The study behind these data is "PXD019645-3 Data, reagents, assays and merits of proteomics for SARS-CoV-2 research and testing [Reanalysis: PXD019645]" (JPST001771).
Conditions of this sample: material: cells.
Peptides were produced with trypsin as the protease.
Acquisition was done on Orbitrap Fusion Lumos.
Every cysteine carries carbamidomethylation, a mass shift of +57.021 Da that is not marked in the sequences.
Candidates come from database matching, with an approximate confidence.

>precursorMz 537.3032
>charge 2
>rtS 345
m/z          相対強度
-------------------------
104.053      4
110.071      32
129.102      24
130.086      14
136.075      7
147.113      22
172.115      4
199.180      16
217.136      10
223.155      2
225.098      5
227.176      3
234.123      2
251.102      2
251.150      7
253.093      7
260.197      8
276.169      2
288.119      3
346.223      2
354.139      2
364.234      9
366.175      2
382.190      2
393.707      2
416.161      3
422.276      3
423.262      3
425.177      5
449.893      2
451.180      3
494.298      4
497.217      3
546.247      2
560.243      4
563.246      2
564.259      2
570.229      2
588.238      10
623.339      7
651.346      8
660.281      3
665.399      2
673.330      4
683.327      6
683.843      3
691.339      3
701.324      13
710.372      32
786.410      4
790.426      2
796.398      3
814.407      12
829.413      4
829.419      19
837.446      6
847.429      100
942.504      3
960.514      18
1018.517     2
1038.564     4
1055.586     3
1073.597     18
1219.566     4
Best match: LLHSEAYLK
Chance of being right: 99%
Other possibilities: n/a
Modifications: none
Theoretical neutral mass: 1072.5917 Da
Matched intensity: 75%
Cleavages seen: 8 of 8
Precursor neutral mass: 1072.592 Da
Interpreted peaks: 147.113 [y1], 260.197 [y2], 423.262 [y3], 494.298 [y4], 623.339 [y5], 710.372 [y6], 847.429 [y7], 960.514 [y8], 227.176 [b2], 364.234 [b3], 651.346 [b6], 814.407 [b7], 129.102 [y1-H2O], 130.086 [y1-NH3], 829.419 [y7-H2O], 942.504 [y8-H2O], 346.223 [b3-H2O], 796.398 [b7-H2O], 199.180 [a2], 786.410 [a7], 1073.597 [parent], 223.155 [int. LH-CO], 225.098 [int. HS], 251.150 [int. LH], 288.119 [int. SEA], 354.139 [int. HSE], 425.177 [int. HSEA], 451.180 [int. SEAY], 110.071 [imm H], 136.075 [imm Y]